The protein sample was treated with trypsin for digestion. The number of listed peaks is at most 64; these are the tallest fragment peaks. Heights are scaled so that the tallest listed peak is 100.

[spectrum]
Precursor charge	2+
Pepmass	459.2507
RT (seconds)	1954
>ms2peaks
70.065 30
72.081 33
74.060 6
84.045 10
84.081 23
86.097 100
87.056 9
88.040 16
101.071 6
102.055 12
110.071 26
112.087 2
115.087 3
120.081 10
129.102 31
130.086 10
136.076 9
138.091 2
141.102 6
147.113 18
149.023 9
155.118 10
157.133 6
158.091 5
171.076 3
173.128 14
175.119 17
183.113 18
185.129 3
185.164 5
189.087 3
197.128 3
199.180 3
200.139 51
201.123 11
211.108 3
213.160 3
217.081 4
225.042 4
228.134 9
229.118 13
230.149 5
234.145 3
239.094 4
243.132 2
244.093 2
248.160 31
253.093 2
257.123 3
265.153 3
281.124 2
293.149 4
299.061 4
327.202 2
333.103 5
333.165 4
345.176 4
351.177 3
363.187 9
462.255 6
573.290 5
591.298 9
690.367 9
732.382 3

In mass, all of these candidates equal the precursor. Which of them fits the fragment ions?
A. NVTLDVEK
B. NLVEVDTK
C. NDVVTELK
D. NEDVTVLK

Final answer: B, NLVEVDTK.

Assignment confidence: very strong
Assignments: y1 147.113 | y2 248.160 | y3 363.187 | y4 462.255 | y5 591.298 | y6 690.367 | b2 228.134 | b3 327.202 | y1-H2O 129.102 | y1-NH3 130.086 | y2-H2O 230.149 | y3-H2O 345.176 | y5-H2O 573.290 | b2-NH3 211.108 | a1 87.056 | a2 200.139 | LV-CO internal 185.164 | DT-CO internal 189.087 | VE-CO internal 201.123 | LV internal 213.160 | DT internal 217.081 | VE internal 229.118 | immonium V 72.081 | immonium T 74.060 | immonium E-H2O 84.045 | immonium K-NH3 84.081 | immonium L/I 86.097 | immonium D 88.040 | immonium E 102.055